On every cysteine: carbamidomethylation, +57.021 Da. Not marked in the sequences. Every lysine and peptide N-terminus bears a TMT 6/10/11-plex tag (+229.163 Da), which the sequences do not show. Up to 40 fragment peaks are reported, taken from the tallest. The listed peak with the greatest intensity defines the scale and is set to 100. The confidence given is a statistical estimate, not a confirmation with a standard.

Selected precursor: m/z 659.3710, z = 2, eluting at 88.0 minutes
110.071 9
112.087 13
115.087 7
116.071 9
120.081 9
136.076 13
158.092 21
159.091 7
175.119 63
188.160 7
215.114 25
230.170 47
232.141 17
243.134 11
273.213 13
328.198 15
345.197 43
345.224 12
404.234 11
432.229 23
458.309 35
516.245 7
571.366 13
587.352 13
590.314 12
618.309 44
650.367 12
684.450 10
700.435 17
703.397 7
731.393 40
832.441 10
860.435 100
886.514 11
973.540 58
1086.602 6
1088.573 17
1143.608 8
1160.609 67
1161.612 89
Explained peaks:
m/z 112.087: imm(R-NH3)
m/z 158.092: y1-NH3
m/z 159.091: imm(W)
m/z 175.119: y1
m/z 215.114: y2-NH3
m/z 230.170: tag ion
m/z 232.141: y2
m/z 243.134: internal-LE
m/z 328.198: y3-NH3
m/z 345.197: b1
m/z 345.224: y3
m/z 404.234: a2
m/z 432.229: b2
m/z 458.309: y4
m/z 516.245: internal-SWLE
m/z 587.352: y5
m/z 590.314: a3
m/z 618.309: b3
m/z 650.367: prec-H2O^2
m/z 700.435: y6
m/z 703.397: a4
m/z 731.393: b4
m/z 832.441: a5
m/z 860.435: b5
m/z 886.514: y7
m/z 1086.602: b7
Putative peptide: DSWLEILGR - 99%
PTMs: only the fixed ones | Calculated mass: 1316.7291 Da | Error: -1.3 ppm | Cleavages seen: 8 of 8 | Measured neutral mass: 1316.727 Da | Order not shown by the fragments: none

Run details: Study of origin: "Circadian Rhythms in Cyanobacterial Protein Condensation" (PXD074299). Sample: Synechococcus elongatus PCC 7942 = FACHB-805. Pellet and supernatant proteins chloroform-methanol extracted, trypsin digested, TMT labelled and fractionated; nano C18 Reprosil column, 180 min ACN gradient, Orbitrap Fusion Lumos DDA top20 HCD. The sample: strain: PCC 7942; time: dawn; extract: soluble supernatant fraction. Digested with trypsin. Spectra were recorded on Orbitrap Fusion Lumos using HCD fragmentation.